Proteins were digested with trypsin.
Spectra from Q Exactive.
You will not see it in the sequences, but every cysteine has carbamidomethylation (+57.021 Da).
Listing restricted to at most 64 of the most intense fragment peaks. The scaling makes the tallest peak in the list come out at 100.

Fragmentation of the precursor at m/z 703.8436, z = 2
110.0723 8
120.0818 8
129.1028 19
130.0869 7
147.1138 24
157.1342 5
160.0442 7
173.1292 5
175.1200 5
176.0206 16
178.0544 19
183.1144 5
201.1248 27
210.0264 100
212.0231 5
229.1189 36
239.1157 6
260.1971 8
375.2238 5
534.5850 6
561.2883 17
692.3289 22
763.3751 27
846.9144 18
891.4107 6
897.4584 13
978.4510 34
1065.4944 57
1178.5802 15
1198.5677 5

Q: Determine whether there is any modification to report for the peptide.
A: Nope.

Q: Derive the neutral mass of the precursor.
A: The calculation (m/z − 1.00728) × 2 returns 1405.673 Da.

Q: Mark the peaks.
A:
1065.4944 y10
229.1189 b2
978.4510 y9
201.1248 a2
763.3751 y7
147.1138 y1
692.3289 y6
129.1028 y1-H2O
561.2883 y5
1178.5802 y11
260.1971 y2
130.0869 y1-NH3
891.4107 y8
375.2238 y3

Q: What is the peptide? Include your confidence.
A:
* LDISSQAMADDIK, 0.99

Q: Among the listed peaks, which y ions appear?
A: y1, y2, y3, y5, y6, y7, y8, y9, y10 and y11.

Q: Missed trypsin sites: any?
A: None.